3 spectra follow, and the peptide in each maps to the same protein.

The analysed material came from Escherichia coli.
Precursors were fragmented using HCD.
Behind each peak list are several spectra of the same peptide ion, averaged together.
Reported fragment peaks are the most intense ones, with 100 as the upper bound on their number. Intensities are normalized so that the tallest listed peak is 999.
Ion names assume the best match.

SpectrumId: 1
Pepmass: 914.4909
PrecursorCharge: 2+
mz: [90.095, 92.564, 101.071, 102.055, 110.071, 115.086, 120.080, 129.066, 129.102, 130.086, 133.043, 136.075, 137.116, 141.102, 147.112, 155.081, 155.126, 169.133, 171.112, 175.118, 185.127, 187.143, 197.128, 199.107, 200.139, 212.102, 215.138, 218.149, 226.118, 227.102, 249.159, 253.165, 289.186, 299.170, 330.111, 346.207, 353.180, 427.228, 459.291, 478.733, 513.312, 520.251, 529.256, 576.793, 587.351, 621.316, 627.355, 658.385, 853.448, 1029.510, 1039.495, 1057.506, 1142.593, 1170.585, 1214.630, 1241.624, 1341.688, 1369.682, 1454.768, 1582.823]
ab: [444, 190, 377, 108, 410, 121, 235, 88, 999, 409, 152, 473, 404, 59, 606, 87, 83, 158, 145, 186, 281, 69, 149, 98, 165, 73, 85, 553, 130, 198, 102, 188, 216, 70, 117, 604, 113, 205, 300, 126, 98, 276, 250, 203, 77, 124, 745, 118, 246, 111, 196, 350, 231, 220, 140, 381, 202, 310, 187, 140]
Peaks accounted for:
147.112,y1 +K
218.149,y2 +A
289.186,y3 +A
346.207,y4 +G
459.291,y5 +L
587.351,y6 +Q
658.385,y7 +A
513.312,b5
627.355,b6 +N
853.448,b8 +PE
478.733,b9++ +C
1057.506,b10 +T
529.256,b10++
1170.585,b11 +L
1241.624,b12 +A
621.316,b12++
1369.682,b13 +Q
129.102,y1-H2O
130.086,y1-NH3
200.139,y2-H2O
253.165,b2-NH3
1039.495,b10-H2O
520.251,b10-H2O++
576.793,b11-H2O++
1029.510,a10
1142.593,a11
1341.688,a13
129.066,int(GA)
171.112,int(LG)
185.127,int(LA)
187.143,int(TL-CO)
197.128,int(TL-H2O)
199.107,int(PE-CO)
212.102,int(NP)
215.138,int(TL)
227.102,int(PE)
299.170,int(QLG)
330.111,int(PEC)
101.071,imm(Q)
102.055,imm(E)
Candidate: LRGSVNPECTLAQLGAAK
Confidence: 0.99

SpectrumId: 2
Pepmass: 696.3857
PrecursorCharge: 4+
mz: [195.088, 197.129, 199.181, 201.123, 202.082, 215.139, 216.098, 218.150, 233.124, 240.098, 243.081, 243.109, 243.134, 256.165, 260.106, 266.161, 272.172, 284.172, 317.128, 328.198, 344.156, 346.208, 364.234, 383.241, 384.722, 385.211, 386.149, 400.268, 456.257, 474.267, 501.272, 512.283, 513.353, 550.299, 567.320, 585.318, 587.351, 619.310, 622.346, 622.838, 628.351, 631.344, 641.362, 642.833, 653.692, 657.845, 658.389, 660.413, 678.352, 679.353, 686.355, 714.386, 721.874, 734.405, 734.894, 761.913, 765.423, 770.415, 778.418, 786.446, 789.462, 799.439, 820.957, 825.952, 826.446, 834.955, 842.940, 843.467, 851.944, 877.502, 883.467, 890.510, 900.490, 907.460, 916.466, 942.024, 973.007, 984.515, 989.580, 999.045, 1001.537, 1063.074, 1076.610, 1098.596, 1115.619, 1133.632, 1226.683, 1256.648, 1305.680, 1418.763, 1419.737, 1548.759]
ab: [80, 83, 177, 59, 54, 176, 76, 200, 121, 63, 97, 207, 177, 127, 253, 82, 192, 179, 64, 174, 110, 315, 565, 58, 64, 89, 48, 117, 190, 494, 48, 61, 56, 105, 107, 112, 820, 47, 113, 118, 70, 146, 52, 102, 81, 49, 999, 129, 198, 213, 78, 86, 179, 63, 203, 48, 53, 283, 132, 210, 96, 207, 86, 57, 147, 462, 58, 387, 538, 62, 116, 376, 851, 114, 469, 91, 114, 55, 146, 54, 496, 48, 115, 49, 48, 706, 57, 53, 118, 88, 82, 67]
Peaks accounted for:
218.150,y2 +AK
346.208,y3 +Q
474.267,y4 +Q
587.351,y5 +L
658.389,y6 +A
786.446,y7 +Q
843.467,y8 +G
900.490,y9 +G
1001.537,y10 +T
501.272,y10++
364.234,b3 +LLH
550.299,b5 +GE
765.423,b7 +SK
1226.683,b11
714.386,b13++ +NS
799.439,b15++ +LG
834.955,b16++ +A
942.024,b18++ +LT
628.351,b18+++
999.045,b20++ +GG
1063.074,b21++ +Q
1098.596,b22++ +A
201.123,y2-NH3
328.198,y3-H2O
456.257,y4-H2O
641.362,y6-NH3
385.211,y7-NH3++
826.446,y8-NH3
883.467,y9-NH3
984.515,y10-NH3
825.952,b16-H2O++
199.181,a2
195.088,int(HG)
197.129,int(LT-H2O)
202.082,int(NS)
215.139,int(LT)
216.098,int(TGG)
243.109,int(GGQ)
344.156,int(TGGQ)
Candidate: LLHGESKKGYINSLGALTGGQALQQAK
Confidence: 0.99

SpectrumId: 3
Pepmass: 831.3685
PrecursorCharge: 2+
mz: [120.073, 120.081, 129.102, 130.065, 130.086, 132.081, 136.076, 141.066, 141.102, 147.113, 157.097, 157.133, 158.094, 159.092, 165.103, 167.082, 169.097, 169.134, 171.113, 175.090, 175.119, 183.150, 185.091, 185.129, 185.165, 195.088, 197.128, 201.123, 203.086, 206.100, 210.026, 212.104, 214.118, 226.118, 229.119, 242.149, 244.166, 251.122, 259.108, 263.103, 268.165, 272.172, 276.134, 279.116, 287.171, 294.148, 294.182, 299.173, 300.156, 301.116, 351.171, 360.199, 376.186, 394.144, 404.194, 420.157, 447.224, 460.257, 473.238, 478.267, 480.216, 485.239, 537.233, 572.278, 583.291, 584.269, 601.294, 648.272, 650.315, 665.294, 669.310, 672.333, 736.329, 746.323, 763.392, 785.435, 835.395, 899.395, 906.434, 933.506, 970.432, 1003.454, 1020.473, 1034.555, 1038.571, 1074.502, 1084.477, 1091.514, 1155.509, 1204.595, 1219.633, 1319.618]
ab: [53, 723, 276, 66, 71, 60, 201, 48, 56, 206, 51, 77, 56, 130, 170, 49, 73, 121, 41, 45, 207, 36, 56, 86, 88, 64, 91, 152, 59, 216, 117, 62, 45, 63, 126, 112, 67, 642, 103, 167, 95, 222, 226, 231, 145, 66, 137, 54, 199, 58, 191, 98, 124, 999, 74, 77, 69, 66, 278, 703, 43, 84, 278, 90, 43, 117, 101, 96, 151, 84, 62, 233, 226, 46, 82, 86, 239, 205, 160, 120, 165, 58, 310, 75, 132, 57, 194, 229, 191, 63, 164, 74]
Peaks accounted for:
147.113,y1 +K
294.148,y2 +M[+15.9949]
351.171,y3 +G
480.216,y4 +E
537.233,y5 +G
665.294,y6 +Q
736.329,y7 +A
899.395,y8 +Y
970.432,y9 +A
1084.477,y10 +N
1155.509,y11 +A
279.116,b2 +MF
394.144,b3 +D
129.102,y1-H2O
130.086,y1-NH3
276.134,y2-H2O
287.171,y3-CH4SO
473.238,y5-CH4SO
601.294,y6-CH4SO
648.272,y6-NH3
672.333,y7-CH4SO
835.395,y8-CH4SO
906.434,y9-CH4SO
1020.473,y10-CH4SO
1091.514,y11-CH4SO
1204.595,y12-CH4SO
1319.618,y13-CH4SO
746.323,b7-NH3
251.122,a2
299.173,int(LAN)
300.156,int(DLA)
376.186,int(FDL)
447.224,int(FDLA)
120.081,imm(F)
136.076,imm(Y)
Candidate: MFDLANAYAQGEGM[+15.9949]K
Confidence: 0.99

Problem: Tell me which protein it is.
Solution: Isocitrate lyase (aceA, P0A9G6).

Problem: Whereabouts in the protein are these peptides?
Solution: LRGSVNPECTLAQLGAAK (35-52), LLHGESKKGYINSLGALTGGQALQQAK (56-82), MFDLANAYAQGEGMK (362-376).

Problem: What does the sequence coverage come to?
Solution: The peptides cover 60 of the 434 residues, i.e. 14%.